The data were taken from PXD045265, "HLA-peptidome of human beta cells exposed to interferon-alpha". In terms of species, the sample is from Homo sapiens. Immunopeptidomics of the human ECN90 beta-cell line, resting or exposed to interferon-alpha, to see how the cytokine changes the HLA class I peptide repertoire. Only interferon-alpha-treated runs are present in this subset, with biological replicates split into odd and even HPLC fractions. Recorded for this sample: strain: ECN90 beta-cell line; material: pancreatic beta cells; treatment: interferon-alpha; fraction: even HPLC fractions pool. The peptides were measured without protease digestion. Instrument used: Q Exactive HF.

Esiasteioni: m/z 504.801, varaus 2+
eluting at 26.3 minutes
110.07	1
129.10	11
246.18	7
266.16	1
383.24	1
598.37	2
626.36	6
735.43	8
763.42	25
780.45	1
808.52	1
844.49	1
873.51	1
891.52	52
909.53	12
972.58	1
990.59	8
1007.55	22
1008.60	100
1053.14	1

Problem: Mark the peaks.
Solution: immonium H 110.07; y(2) 246.18; y(3) 383.24; a(6) 598.37; b(6) 626.36; a(7) 735.43; b(7) 763.42; y(7) 808.52; b(8)-H2O 873.51; b(8) 891.52; parent 1008.60

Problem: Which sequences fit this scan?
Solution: AERVGLHKV
How sure: very high, 99%
Next best: n/a

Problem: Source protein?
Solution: DNA topoisomerase 2-alpha (TOP2A, P11388), residues 980 to 988.

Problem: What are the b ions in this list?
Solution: b6, b7 and b8.

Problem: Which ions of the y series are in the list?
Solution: y2, y3 and y7.